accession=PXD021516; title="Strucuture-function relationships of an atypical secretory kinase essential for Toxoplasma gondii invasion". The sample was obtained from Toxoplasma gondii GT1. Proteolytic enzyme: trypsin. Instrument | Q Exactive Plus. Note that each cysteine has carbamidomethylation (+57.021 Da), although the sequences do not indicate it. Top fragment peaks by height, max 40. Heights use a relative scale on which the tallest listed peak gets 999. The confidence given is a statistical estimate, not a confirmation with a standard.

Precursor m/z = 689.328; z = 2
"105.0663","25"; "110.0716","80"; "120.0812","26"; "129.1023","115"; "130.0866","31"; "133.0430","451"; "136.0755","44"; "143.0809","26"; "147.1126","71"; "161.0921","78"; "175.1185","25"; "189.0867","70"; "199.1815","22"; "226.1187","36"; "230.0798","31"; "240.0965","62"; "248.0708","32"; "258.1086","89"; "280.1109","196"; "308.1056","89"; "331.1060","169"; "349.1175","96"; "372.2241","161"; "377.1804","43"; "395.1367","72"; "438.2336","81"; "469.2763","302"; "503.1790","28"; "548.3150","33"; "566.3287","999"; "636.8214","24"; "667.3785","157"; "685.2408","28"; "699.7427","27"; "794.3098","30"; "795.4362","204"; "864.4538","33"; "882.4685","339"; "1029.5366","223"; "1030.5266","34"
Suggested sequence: TSCFSGATPPPQK (very strong)
Molecular formula: C59H92N16O20S
Theoretical neutral mass: 1376.6395 Da
Protein: MA3 domain-containing protein (TGGT1_286750, A0A125YUI3)
Neutral mass: 1376.641 Da
Ion assignments:
  147.11 y1
  372.22 y3
  469.28 y4
  566.33 y5
  667.38 y6
  795.44 y8
  882.47 y9
  1029.54 y10
  189.09 b2
  349.12 b3
  129.10 y1-H2O
  130.09 y1-NH3
  864.45 y9-H2O
  331.11 b3-H2O
  794.31 b8-H2O
  161.09 a2
  226.12 int. PQ
  248.07 int. SC
  280.11 int. CF-CO
  308.11 int. CF
  395.14 int. SCF
  120.08 F immonium
  133.04 C(cam) immonium